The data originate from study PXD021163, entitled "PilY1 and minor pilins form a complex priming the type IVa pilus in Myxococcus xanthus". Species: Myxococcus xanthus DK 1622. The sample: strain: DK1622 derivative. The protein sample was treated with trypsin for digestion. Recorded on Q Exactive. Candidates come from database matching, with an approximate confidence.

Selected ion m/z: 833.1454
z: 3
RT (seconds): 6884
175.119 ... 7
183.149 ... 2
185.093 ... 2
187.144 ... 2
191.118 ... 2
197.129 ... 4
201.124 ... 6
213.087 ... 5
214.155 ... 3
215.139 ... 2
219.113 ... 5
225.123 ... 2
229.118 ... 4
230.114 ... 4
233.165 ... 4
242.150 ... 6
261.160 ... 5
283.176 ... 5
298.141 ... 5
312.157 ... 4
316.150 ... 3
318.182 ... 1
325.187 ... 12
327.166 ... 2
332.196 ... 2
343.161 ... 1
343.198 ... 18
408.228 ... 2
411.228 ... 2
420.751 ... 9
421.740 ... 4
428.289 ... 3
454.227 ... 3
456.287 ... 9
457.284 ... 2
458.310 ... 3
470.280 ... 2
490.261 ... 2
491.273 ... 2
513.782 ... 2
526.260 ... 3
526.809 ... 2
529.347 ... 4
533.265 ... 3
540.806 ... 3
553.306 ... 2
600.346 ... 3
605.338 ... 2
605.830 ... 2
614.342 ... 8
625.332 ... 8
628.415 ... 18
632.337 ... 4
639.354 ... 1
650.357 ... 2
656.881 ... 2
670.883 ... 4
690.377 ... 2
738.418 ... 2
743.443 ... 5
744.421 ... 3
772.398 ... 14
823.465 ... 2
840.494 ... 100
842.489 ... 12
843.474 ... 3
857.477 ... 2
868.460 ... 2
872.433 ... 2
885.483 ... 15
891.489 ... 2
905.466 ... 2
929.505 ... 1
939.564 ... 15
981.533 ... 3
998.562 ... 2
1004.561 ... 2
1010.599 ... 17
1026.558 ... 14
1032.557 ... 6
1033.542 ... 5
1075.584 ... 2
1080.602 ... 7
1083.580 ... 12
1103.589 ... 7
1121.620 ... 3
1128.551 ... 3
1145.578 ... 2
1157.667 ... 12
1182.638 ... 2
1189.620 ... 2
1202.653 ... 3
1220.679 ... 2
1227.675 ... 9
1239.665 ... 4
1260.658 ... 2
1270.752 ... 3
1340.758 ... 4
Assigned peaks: 840.494 [y8+] | 343.198 [b3+] | 628.415 [y6+] | 1010.599 [y10+] | 939.564 [y9+] | 1157.667 [y11+] | 325.187 [b3-H2O+] | 456.287 [b4+] | 420.751 [y8++] | 1227.675 [b11+] | 614.342 [b11++] | 625.332 [int PGKQDV] | 175.119 [y1+] | 1080.602 [b10+] | 242.150 [int QL] | 261.160 [int FL] | 219.113 [int FA] | 213.087 [int PD] | 743.443 [y7+] | 283.176 [int PGK] | 670.883 [b12++] | 1340.758 [b12+] | 529.347 [y5+] | 312.157 [int VPD] | 197.129 [b2-H2O+] | 233.165 [int FL-CO] | 230.114 [int TQ] | 981.533 [b9+] | 1270.752 [y12+] | 428.289 [a4+] | 526.260 [int PGKQD] | 744.421 [b13++] | 458.310 [y4+] | 454.227 [int PDVAA] | 540.806 [b10++] | 214.155 [int QL-CO] | 332.196 [int LFA] | 185.093 [int PD-CO] | 605.830 [b11-NH3++] | 215.139 [b2+] | 408.228 [int FLF] | 491.273 [b9++] | 470.280 [y9++] | 191.118 [int FA-CO] | 823.465 [y8-NH3+] | 605.338 [b11-H2O++] | 187.144 [a2+] | 343.161 [int QDV] | 318.182 [int FAV]
Interpretation: LTQLPGKQDVFLFAVPDVAAVLR [firm]
Explained intensity: 66%
Bond coverage: 15 of 22
Protein: Oxidoreductase, FAD-binding (MXAN_6357, Q1CYP2)
Precursor neutral mass: 2496.414 Da
Order not shown by the fragments: L1-T2, P5-D9, A20-L22